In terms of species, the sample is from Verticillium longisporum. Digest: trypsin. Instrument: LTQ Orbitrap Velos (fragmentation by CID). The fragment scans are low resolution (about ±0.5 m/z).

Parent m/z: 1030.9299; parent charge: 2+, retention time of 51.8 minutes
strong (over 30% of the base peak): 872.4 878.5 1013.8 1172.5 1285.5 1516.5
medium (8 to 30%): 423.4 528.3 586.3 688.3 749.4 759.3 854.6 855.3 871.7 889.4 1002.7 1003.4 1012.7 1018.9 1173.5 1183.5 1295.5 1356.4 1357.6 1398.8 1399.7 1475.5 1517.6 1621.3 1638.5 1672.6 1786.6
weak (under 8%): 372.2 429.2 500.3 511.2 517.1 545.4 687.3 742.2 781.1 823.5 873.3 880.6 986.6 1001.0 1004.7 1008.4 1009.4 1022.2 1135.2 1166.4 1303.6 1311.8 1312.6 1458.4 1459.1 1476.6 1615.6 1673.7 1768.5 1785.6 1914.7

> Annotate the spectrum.
1516.5,y(11)
1172.5,y(8)
878.5,y(6)
1285.5,y(9)
872.4,b(8)-NH3
1517.6,y(11) 13C
1356.4,y(10)
749.4,y(5)
759.3,b(7)-NH3
1672.6,y(13)
1003.4,b(9)-NH3
1173.5,y(8) 13C
586.3,y(4)
1638.5,b(13)
1183.5,b(10)
528.3,b(5)-NH3
423.4,y(3)
1295.5,b(11)-NH3
1475.5,b(12)
1786.6,y(14)
889.4,b(8)
688.3,b(6)-NH3
429.2,b(4)-NH3
1458.4,b(12)-NH3
1615.6,y(12)
1914.7,b(15)
1673.7,y(13) 13C
372.2,b(3)-NH3
1785.6,b(14)
1166.4,b(10)-NH3
517.1,a(5)
873.3,b(8)-NH3 13C
1476.6,b(12) 13C
545.4,b(5)
687.3,b(6)-H2O

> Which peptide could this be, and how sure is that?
{"C[Carbamidomethyl]NNGVC[Carbamidomethyl]AIMYEYYFEK": "99%"}